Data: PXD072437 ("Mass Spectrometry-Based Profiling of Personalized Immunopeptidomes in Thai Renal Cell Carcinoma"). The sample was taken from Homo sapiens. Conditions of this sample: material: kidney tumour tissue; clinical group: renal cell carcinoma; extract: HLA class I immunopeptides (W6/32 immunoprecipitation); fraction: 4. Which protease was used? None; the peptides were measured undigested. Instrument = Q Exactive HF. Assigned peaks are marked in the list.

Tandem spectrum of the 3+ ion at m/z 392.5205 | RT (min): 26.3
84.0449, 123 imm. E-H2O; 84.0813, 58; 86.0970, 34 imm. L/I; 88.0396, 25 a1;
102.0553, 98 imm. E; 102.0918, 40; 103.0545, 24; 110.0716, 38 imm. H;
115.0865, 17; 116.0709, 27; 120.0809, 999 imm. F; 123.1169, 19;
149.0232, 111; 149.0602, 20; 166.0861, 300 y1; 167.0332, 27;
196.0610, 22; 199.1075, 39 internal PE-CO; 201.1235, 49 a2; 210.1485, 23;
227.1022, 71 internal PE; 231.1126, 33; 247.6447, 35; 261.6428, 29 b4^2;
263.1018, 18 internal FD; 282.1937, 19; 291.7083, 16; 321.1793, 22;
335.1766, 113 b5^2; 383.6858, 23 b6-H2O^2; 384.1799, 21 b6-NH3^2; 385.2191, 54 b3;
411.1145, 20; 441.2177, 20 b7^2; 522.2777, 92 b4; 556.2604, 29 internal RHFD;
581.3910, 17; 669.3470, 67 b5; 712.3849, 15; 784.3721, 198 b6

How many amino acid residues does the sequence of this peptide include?
Its length is 9 residues.

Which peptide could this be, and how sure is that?
DLRHFDPEF (confidence 0.99)